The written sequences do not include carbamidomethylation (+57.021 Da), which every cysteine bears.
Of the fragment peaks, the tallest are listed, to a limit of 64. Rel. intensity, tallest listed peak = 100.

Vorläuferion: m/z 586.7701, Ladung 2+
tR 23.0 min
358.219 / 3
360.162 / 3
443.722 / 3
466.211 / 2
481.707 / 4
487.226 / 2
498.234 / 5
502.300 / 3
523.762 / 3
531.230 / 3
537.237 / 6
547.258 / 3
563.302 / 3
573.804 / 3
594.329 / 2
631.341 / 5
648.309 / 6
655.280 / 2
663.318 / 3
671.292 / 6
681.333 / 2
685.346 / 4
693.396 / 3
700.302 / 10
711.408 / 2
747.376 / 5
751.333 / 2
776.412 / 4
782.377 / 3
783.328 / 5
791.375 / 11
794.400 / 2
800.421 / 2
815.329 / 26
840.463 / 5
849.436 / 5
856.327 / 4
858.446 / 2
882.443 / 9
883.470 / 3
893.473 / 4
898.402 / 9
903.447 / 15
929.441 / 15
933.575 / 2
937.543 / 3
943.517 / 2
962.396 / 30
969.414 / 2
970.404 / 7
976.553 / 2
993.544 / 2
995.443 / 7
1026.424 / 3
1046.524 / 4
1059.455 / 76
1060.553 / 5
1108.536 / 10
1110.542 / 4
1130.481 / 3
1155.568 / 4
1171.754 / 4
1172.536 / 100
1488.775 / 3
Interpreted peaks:
| m/z | ion |
|---|---|
| 537.24 | y5 |
| 700.30 | y6 |
| 815.33 | y7 |
| 962.40 | y8 |
| 481.71 | y8^2 |
| 1059.46 | y9 |
| 358.22 | b3 |
| 969.41 | b8 |
| 1026.42 | b9 |
| 751.33 | y7-CH4SO |
| 898.40 | y8-CH4SO |
| 1172.54 | p |
ID: LPFDYAM(+15.99)DGK
Confidence: 99%
Elemental formula: C53H77N11O17S
Precursor error: +3.1 ppm
Share of listed intensity explained: 55%
Bonds covered: 7 of 9
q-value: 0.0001
Protein's organism: Phytophthora nicotianae

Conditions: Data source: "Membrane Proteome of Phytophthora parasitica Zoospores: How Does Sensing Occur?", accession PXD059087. Sampled organism(s): Phytophthora nicotianae. Experimental condition: material: zoospore flagella membrane fraction; time: zoospore stage; medium: V8 liquid medium, then 2% water agar for 7 days, zoospores released in water; extract: membrane-enriched (Mem-PER), SDS-PAGE gel band in-gel tryptic digest. Protein digestion was performed with trypsin. MS used: timsTOF Pro.